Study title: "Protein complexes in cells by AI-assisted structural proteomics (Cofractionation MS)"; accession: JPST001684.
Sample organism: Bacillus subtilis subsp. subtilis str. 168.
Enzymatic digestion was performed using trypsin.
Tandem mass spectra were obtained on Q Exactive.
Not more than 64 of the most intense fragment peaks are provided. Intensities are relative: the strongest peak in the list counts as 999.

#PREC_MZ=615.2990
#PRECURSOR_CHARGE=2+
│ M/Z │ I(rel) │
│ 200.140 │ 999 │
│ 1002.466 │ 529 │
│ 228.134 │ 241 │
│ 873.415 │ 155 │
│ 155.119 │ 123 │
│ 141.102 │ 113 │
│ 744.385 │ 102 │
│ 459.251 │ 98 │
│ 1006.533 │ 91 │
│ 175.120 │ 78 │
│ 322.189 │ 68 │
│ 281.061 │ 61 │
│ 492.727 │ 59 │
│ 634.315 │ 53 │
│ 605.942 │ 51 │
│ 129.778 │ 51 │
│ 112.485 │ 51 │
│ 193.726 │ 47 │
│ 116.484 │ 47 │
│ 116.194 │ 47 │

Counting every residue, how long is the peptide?
10 residues in total.

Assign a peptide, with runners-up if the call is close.
NIEEEGVHFR - 99%

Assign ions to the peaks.
200.140 is a2 | 1002.466 is y8 | 228.134 is b2 | 873.415 is y7 | 744.385 is y6 | 459.251 is y3 | 175.120 is y1 | 322.189 is y2 | 492.727 is y8-H2O²⁺

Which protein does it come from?
Queuine tRNA-ribosyltransferase (tgt, O32053), residues 110 to 119.